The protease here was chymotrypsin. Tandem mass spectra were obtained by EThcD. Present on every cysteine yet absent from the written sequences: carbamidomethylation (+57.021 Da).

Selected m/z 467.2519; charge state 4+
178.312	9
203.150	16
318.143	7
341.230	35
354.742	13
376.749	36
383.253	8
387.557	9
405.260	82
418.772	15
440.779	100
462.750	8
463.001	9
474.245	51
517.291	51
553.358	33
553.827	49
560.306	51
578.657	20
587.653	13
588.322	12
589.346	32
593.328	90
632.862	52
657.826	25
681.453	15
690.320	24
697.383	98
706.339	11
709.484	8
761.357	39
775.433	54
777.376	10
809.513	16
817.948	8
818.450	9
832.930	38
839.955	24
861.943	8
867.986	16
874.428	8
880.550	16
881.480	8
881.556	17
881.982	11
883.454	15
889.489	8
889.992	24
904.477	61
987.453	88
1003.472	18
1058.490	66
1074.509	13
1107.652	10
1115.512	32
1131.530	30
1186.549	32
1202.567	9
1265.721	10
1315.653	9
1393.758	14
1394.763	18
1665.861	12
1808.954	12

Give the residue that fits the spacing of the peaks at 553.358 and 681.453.
The peaks are 128.095 apart, matching lysine (K) with residue mass 128.095.

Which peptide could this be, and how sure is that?
1) KGRPPKAGAEPASEREVS (prob. 99%)

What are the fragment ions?
y6 706.339, y7 +A 777.376, y8 +P 874.428, y9 +E 1003.472, y10 +A 1074.509, y11 +G 1131.530, y12 +A 1202.567, z3 +EVS 318.143, z4 +R 474.245, z6 +SE 690.320, z7 +A 761.357, z9 +EP 987.453, z10 +A 1058.490, z11 +G 1115.512, z12 +A 1186.549, z13²⁺ +K 657.826, z16²⁺ +RPP 832.930, b12³⁺ 387.557, b17³⁺ 587.653, c2 +KG 203.150, c5 +RPP 553.358, c6 +K 681.453, c6²⁺ 341.230, c7²⁺ +A 376.749, c8 +G 809.513, c8²⁺ 405.260, c9 +A 880.550, c9²⁺ 440.779, c11²⁺ +EP 553.827, c12²⁺ +A 589.346, c13²⁺ +S 632.862, c14 +E 1393.758, c14²⁺ 697.383, c15²⁺ +R 775.433, c15³⁺ 517.291, c16²⁺ +E 839.955, c16³⁺ 560.306, c17²⁺ +V 889.489, c17³⁺ 593.328, z13+H 1315.653, z16+H 1665.861, prec-H2O⁴⁺ 462.750, prec-NH3⁴⁺ 463.001, c9 isotope 881.556, c14 isotope 1394.763

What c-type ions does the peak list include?
c2, c5, c6, c7, c8, c9, c11, c12, c13, c14, c15, c16 and c17.

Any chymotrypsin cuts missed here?
None were missed.

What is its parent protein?
Isoform LMW of Kininogen-1 (KNG1, P01042-2), residues 410 to 427 (other genes whose proteins hold it: 1).